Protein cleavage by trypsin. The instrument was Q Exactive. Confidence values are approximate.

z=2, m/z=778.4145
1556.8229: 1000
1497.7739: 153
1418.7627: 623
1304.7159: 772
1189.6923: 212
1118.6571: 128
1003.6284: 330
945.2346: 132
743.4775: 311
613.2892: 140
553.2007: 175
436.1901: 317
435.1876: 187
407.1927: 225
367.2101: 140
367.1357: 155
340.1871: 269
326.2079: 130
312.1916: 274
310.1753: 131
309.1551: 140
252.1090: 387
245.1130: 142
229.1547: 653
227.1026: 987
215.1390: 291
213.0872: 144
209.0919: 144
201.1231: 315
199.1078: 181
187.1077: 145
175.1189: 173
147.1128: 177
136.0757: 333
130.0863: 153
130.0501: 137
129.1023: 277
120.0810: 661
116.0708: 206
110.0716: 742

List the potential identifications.
HNDADFILVVLSGR, probability 0.99

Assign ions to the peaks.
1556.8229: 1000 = ?
1497.7739: 153 = ?
1418.7627: 623 = y13
1304.7159: 772 = y12
1189.6923: 212 = y11
1118.6571: 128 = y10
1003.6284: 330 = y9
945.2346: 132 = ?
743.4775: 311 = y7
613.2892: 140 = ?
553.2007: 175 = b5
436.1901: 317 = ?
435.1876: 187 = ?
407.1927: 225 = ?
367.2101: 140 = ?
367.1357: 155 = b3
340.1871: 269 = ?
326.2079: 130 = ?
312.1916: 274 = ?
310.1753: 131 = ?
309.1551: 140 = ?
252.1090: 387 = b2
245.1130: 142 = ?
229.1547: 653 = ?
227.1026: 987 = ?
215.1390: 291 = ?
213.0872: 144 = ?
209.0919: 144 = ?
201.1231: 315 = ?
199.1078: 181 = ?
187.1077: 145 = ?
175.1189: 173 = y1
147.1128: 177 = ?
136.0757: 333 = ?
130.0863: 153 = ?
130.0501: 137 = ?
129.1023: 277 = ?
120.0810: 661 = Imm-F
116.0708: 206 = ?
110.0716: 742 = Imm-H

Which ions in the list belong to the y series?
y1, y7, y9, y10, y11, y12 and y13.

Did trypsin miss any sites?
Missed cleavages: none.

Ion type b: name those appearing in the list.
b2, b3 and b5.

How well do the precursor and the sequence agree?
From the calculated m/z, 778.4150, an error of -0.6 ppm follows.